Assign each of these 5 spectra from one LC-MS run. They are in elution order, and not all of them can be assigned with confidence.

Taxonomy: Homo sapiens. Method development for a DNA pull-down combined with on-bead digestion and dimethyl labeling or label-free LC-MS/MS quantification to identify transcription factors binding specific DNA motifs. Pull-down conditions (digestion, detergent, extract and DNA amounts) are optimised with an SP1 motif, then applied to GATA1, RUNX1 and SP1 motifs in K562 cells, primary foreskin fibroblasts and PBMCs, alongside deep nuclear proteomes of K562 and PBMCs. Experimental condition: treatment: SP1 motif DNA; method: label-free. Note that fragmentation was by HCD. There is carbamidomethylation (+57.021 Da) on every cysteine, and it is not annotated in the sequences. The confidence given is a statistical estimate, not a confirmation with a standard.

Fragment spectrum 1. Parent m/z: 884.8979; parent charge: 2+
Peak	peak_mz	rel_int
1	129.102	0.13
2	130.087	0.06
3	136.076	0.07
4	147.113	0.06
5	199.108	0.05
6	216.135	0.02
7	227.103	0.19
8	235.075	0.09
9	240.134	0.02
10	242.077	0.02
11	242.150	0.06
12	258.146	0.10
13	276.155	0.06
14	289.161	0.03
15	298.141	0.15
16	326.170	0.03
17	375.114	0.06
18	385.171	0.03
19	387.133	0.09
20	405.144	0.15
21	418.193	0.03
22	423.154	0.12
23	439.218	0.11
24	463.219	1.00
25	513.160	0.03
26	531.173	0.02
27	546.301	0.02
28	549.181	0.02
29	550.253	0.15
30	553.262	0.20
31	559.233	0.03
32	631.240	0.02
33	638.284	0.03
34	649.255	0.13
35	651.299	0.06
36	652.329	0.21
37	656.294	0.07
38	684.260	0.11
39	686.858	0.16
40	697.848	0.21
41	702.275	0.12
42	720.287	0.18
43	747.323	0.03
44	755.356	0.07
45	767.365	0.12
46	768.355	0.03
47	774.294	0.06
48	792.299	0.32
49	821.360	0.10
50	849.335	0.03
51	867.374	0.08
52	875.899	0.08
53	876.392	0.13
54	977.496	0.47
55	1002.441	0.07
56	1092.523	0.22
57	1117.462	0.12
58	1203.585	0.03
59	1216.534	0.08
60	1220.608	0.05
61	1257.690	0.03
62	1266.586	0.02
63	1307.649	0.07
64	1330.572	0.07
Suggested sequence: GSDDSSKDPIDVNYEK (prob. 0.99)
Fragment annotation:
977.50 → y8+
792.30 → b8+
1092.52 → y9+
652.33 → y5+
697.85 → y12++
553.26 → y4+
129.10 → y1-H2O+
876.39 → prec-NH3++
1117.46 → b11+
767.37 → y6+
439.22 → y3+
258.15 → y2-H2O+
875.90 → prec-H2O++
1216.53 → b12+
1002.44 → b10+
1307.65 → y11+
136.08 → Imm-Y
755.36 → y13++
1330.57 → b13+
774.29 → b8-H2O+
147.11 → y1+
276.16 → y2+
130.09 → y1-NH3+
375.11 → b4+
1220.61 → y10+
559.23 → b11++
418.19 → internal DSSK
747.32 → b14++
1203.59 → y10-NH3+
326.17 → internal DPI
242.08 → b3-H2O+
216.14 → internal SK
531.17 → b6-H2O+
549.18 → b6+

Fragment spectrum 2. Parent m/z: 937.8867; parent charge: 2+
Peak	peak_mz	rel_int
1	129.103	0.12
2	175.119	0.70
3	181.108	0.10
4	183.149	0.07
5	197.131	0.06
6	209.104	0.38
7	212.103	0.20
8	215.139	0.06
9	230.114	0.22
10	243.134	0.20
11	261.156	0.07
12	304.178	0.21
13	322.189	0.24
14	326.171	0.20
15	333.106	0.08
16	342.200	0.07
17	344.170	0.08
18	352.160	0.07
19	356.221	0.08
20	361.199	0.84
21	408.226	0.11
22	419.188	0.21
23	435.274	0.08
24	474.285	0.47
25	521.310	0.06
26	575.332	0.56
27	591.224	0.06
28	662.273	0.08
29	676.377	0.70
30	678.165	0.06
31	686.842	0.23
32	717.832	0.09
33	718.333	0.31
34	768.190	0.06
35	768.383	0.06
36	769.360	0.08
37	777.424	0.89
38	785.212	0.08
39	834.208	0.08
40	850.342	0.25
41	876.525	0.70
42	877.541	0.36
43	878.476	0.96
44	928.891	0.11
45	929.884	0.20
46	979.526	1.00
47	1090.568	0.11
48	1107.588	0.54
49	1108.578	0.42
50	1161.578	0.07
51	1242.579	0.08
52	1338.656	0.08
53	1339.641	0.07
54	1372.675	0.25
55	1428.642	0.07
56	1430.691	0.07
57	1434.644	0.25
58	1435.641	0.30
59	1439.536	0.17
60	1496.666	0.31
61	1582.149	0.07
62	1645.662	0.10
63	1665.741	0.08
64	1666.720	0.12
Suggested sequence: TCCAN[Deamidated]CQTTTTTLWR (prob. 0.45); alternatively TCCANCQ[Deamidated]TTTTTLWR (prob. 0.30); alternatively TCCANCQTTTTTLWR at M+1 (prob. 0.10)
Fragment annotation for the first candidate:
979.53 → y8+
878.48 → y7+
777.42 → y6+
361.20 → y2+
175.12 → y1+
676.38 → y5+
575.33 → y4+
1107.59 → y9+
474.29 → y3+
718.33 → y12-H2O++
230.11 → internal QT
212.10 → internal QT-H2O
1090.57 → y9-NH3+
928.89 → prec-H2O++
344.17 → y2-NH3+
215.14 → internal TL
197.13 → internal TL-H2O

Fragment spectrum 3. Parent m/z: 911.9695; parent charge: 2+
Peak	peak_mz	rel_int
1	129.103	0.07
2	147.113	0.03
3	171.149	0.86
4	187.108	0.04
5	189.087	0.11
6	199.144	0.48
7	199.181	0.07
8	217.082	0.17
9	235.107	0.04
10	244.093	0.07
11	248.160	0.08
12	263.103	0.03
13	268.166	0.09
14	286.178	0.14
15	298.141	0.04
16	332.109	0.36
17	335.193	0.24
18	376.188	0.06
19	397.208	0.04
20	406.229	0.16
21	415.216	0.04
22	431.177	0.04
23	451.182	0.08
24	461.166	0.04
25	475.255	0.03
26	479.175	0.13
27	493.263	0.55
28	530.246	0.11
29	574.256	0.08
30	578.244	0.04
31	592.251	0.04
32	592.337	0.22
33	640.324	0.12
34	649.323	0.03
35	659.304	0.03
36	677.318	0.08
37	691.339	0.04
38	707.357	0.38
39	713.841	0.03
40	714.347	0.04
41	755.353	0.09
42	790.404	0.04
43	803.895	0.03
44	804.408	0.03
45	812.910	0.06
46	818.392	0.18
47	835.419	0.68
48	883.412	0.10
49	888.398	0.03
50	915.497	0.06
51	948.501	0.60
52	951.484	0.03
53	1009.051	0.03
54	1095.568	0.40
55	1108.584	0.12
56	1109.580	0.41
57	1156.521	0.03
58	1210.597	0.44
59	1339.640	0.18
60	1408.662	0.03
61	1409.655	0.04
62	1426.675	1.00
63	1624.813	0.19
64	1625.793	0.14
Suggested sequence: [Acetyl]-RVVSEDFLQDVSASTK (prob. 0.90)
Fragment annotation:
1426.68 → y13+
171.15 → internal VV-CO
835.42 → y8+
948.50 → y9+
493.26 → y5+
199.14 → internal VV
1210.60 → y11+
1095.57 → y10+
707.36 → y7+
332.11 → internal SED
335.19 → y3+
592.34 → y6+
1624.81 → y15+
1339.64 → y12+
818.39 → y8-NH3+
217.08 → internal SE
406.23 → y4+
286.18 → internal VVS
479.18 → internal SEDF
189.09 → internal ST
268.17 → internal VVS-H2O
248.16 → y2+
244.09 → internal QD
129.10 → y1-H2O+
376.19 → internal DFL
812.91 → y15++
714.35 → y13++ isotope
235.11 → internal DF-CO
431.18 → internal VSED
1409.66 → y13-NH3+
187.11 → internal VS
415.22 → internal VVSE
713.84 → y13++
475.26 → y5-H2O+
147.11 → y1+
1408.66 → y13-H2O+
263.10 → internal DF

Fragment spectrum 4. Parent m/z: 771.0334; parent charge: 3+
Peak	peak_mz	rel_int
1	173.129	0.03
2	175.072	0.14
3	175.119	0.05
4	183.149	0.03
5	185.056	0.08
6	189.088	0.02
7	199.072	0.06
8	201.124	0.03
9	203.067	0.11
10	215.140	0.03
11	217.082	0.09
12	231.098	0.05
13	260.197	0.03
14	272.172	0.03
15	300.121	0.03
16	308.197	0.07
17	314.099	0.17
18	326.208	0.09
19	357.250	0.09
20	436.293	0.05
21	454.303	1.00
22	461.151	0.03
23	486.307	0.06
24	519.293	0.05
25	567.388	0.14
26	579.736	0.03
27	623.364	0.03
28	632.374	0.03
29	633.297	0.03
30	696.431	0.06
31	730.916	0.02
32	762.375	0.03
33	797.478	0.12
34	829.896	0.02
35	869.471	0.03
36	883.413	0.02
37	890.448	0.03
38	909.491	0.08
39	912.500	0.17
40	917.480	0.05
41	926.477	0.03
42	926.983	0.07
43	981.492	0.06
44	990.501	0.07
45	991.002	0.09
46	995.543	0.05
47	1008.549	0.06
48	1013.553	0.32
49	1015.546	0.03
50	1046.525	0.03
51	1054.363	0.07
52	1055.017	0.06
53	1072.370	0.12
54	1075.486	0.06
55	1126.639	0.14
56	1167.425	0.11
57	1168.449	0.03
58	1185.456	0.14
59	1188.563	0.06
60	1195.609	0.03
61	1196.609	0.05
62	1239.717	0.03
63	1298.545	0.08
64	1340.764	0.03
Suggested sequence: DSEEDEEHTIITDTELPPLK (prob. 0.99)
Fragment annotation:
454.30 → y4+
1013.55 → y9+
314.10 → b3-H2O+
912.50 → y8+
1185.46 → b10+
1126.64 → y10+
567.39 → y5+
175.07 → a2+
797.48 → y7+
1072.37 → b9+
203.07 → b2+
217.08 → internal SE
991.00 → y17++ isotope
357.25 → y3+
185.06 → b2-H2O+
1298.55 → b11+
308.20 → internal LPP
990.50 → y17++
1054.36 → b9-H2O+
1055.02 → y18++
696.43 → y6+
981.49 → y17-H2O++
199.07 → internal SE-H2O
436.29 → y4-H2O+
995.54 → y9-H2O+
231.10 → internal TE
461.15 → b4+
1340.76 → y12+
215.14 → internal TI
1239.72 → y11+
260.20 → y2+
189.09 → internal SE-CO

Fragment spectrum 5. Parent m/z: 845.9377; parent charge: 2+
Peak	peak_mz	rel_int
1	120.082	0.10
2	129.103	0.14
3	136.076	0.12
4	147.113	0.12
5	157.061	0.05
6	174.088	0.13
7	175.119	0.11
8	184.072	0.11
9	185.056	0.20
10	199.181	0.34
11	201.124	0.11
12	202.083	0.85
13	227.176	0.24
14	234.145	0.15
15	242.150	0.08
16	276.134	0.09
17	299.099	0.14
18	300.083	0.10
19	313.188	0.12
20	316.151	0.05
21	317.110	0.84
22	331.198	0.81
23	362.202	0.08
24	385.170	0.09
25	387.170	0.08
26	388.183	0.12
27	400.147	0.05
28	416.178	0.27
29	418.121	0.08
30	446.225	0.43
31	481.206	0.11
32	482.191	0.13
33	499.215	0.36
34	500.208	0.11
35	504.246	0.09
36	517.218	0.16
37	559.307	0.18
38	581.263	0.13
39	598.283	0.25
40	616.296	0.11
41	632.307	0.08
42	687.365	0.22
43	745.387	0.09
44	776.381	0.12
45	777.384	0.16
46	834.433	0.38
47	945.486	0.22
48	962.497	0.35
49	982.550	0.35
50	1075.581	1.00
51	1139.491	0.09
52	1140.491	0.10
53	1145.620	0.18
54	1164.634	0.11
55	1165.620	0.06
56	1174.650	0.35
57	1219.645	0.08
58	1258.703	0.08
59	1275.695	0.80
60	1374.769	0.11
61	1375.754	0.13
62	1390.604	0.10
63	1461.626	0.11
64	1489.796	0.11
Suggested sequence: NSDVTVLQFQIDPSK (prob. 0.99)
Fragment annotation:
1075.58 → y9+
202.08 → b2+
317.11 → b3+
331.20 → y3+
1275.70 → y11+
446.23 → y4+
834.43 → y7+
499.22 → b5-H2O+
1174.65 → y10+
962.50 → y8+
416.18 → b4+
598.28 → b6-H2O+
687.37 → y6+
185.06 → b2-NH3+
559.31 → y5+
234.15 → y2+
299.10 → b3-H2O+
129.10 → y1-H2O+
174.09 → a2+
388.18 → a4+
147.11 → y1+
313.19 → y3-H2O+
1489.80 → y13+
616.30 → b6+
1374.77 → y12+
201.12 → internal VT
184.07 → b2-H2O+
300.08 → b3-NH3+
120.08 → Imm-F
504.25 → internal FQID
276.13 → internal QF
242.15 → internal LQ
316.15 → internal DVT